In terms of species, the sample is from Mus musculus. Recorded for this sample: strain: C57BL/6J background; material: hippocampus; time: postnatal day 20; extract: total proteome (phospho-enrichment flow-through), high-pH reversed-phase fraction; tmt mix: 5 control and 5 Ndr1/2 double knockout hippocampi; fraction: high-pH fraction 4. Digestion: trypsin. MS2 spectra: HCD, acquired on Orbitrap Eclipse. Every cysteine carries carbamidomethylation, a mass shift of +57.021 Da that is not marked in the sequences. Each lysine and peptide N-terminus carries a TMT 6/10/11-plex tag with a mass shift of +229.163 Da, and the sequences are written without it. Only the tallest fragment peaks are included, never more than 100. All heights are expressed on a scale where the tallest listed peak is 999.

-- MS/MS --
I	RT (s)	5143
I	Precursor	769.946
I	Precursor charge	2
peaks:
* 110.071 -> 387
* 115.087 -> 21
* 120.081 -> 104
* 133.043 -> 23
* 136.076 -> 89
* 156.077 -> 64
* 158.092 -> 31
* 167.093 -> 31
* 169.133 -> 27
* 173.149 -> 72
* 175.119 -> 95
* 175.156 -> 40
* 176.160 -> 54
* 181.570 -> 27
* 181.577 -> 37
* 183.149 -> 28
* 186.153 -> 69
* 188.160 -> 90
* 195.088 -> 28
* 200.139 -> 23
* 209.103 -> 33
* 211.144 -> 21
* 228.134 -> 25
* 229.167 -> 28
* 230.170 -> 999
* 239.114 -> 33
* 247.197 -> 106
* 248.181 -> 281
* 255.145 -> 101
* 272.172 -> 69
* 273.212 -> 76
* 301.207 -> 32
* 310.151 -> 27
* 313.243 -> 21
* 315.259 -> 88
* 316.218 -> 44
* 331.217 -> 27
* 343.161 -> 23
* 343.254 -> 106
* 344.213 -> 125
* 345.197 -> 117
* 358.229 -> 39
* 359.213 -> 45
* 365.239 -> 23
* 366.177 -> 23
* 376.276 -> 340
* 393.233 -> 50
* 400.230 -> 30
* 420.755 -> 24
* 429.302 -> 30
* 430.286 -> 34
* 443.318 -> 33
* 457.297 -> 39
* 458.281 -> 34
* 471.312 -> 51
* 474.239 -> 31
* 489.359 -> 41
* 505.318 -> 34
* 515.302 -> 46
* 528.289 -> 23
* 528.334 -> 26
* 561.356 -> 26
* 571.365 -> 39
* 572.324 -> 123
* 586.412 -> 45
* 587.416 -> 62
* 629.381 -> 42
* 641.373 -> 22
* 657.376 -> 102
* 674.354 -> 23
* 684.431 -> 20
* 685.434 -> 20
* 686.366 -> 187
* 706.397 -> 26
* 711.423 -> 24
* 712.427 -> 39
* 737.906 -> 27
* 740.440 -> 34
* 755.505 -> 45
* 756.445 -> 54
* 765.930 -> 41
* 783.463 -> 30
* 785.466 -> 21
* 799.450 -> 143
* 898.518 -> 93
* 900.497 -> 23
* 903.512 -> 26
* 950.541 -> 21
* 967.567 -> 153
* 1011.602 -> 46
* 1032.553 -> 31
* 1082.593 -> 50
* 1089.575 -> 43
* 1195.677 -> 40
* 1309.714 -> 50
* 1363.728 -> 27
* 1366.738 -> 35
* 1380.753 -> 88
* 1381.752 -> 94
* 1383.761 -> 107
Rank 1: NLDNIVLQQPR - firm
Mods: only the fixed ones; Matched intensity: 37%; Bond coverage: 10 of 10; Taxon: Mus musculus; Precursor neutral mass: 1537.877 Da; Order taken from the database: none
Annotated peaks: 158.092 = y1-17, 175.119 = y1, 230.170 = cleaved tag, 255.145 = y2-17, 272.172 = y2, 316.218 = a1, 343.161 = internal LDN, 344.213 = b1, 400.230 = y3, 429.302 = a2, 457.297 = b2, 528.289 = y4, 572.324 = b3, 641.373 = y5, 686.366 = b4, 740.440 = y6, 799.450 = b5, 898.518 = b6, 950.541 = y8-17, 967.567 = y8, 1011.602 = b7, 1082.593 = y9, 1195.677 = y10